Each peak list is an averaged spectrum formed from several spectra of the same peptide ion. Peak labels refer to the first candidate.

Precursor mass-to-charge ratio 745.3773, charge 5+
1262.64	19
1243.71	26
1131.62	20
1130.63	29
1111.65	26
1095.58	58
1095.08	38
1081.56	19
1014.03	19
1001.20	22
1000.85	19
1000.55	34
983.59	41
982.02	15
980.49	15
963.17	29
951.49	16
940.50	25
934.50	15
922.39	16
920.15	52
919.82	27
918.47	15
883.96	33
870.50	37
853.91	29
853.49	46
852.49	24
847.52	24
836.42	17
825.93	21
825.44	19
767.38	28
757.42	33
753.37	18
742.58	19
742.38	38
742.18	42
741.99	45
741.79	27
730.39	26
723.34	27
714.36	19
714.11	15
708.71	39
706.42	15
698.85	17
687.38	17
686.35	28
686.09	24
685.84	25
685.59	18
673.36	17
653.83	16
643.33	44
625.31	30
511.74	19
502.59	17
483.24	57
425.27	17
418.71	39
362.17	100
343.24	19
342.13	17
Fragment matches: 362.17 [b5++]; 1095.58 [y19++]; 483.24 [b7++]; 920.15 [y24+++]; 741.99 [precursor-NH3^5]; 742.18 [precursor-NH3^5 isotope]; 983.59 [y8+]; 418.71 [b6++]; 742.38 [precursor-NH3^5 2nd isotope]; 870.50 [y7+]; 757.42 [y6+]; 625.31 [b10++]; 963.17 [y25+++]; 767.38 [b12++]; 723.34 [b5+]; 741.79 [precursor-H2O^5]; 1111.65 [y9+]; 1001.20 [y26+++ isotope]; 825.93 [y14++]; 511.74 [b8++]; 825.44 [y21+++]; 742.58 [precursor-NH3^5 3rd isotope]; 1000.85 [y26+++]; 698.85 [b11++]; 425.27 [y3+]; 836.42 [b6+]; 980.49 [b16++]
Likeliest peptide: HRQWDLEGVQFHPESILSEQ[+0.9840]GHQLLANFLHR
Reliability: moderate
Close rivals: HRQWDLEGVQFHPESILSEQGHQ[+0.9840]LLANFLHR (very low)
Protein match: Aminodeoxychorismate synthase component 2 (pabA, P00903) | Position in protein: 157-187 | Taxon: Escherichia coli

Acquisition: The sample was sourced from Escherichia coli. The data were collected using HCD fragmentation.